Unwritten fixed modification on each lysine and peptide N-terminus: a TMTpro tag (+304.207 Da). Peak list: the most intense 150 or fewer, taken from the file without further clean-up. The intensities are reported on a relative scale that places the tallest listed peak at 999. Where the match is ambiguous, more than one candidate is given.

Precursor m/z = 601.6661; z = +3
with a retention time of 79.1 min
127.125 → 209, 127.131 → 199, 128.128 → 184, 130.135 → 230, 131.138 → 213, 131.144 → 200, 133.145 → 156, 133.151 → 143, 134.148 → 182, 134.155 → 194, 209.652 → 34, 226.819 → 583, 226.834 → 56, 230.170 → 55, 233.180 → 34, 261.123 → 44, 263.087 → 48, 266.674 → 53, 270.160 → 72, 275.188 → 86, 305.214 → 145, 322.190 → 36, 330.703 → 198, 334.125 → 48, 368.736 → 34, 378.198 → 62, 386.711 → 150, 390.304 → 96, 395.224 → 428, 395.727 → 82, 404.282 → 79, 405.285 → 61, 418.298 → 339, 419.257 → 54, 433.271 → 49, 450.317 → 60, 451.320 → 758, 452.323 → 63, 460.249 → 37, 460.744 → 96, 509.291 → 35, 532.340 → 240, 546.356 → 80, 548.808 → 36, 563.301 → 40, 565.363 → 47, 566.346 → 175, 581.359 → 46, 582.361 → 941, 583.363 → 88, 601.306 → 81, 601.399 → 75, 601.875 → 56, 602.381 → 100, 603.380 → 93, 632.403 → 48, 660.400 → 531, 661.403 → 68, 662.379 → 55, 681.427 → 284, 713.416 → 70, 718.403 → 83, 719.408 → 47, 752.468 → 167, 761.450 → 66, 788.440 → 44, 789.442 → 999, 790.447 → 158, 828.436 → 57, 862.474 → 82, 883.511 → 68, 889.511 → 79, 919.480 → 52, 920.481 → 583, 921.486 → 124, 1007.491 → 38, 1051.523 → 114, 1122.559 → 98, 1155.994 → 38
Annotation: 789.442 = b4; 582.361 = y2; 451.320 = y1; 920.481 = b5; 660.400 = b3; 418.298 = b1; 681.427 = y3; 532.340 = b2; 130.135 = reporter; 131.138 = reporter; 127.125 = reporter; 131.144 = reporter; 127.131 = reporter; 134.155 = reporter; 128.128 = reporter; 134.148 = reporter; 752.468 = y4; 790.447 = b4 M+1; 133.145 = reporter; 305.214 = tag ion; 133.151 = reporter; 921.486 = b5 M+1; 1051.523 = b6; 1122.559 = b7; 390.304 = a1; 583.363 = y2 M+1; 661.403 = b3 M+1; 883.511 = y5; 761.450 = a4; 452.323 = y1 M+1; 632.403 = a3; 334.125 = internal MMA; 263.087 = internal MM
First choice: LNQEMMAVMK
Reliability: very strong, 99%
Other contenders: none found
Mods: only the fixed ones; Intensity explained: 67%; Cleavages seen: 9 of 9; Precursor neutral mass: 1801.976 Da; Residues the ladder does not order: none

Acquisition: Source species: Bdellovibrio bacteriovorus HD100. Sample conditions: strain: HD100 and K-12 MG1655; material: cell pellet; genotype: wild type; medium: Ca/HEPES buffer. Proteolysis: trypsin. The spectra were recorded on Orbitrap Fusion Lumos.